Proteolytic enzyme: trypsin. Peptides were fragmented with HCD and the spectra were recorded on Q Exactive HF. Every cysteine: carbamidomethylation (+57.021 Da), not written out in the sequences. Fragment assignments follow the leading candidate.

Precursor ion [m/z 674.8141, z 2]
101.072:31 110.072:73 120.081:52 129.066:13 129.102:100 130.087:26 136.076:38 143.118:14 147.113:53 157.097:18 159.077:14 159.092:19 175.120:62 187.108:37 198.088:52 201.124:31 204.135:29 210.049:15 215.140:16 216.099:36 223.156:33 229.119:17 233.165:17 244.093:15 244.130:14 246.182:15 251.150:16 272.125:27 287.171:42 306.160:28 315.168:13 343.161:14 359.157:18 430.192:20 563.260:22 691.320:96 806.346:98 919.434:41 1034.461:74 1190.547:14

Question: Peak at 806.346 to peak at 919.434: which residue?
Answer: The difference is 113.088, which corresponds to leucine or isoleucine (L/I), residue mass 113.084.

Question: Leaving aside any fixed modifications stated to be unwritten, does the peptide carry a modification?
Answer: No reportable modification.

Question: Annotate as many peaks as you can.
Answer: 101.07 GA-CO internal | 129.07 GA internal | 129.10 GV-CO internal | 157.10 GV internal | 159.08 b(2) | 175.12 y(1) | 198.09 b(3)-H2O | 201.12 DI-CO internal | 216.10 b(3) | 229.12 DI internal | 244.09 DGA internal | 244.13 SGV internal | 272.13 GVD internal | 287.17 a(4) | 306.16 y(2) | 315.17 b(4) | 359.16 SGVD internal | 430.19 b(5) | 563.26 y(5) | 691.32 y(7) | 806.35 y(8) | 919.43 y(9) | 1034.46 y(10) | 1190.55 y(12)

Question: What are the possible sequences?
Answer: ASGVDIDGAGAEMR, 99%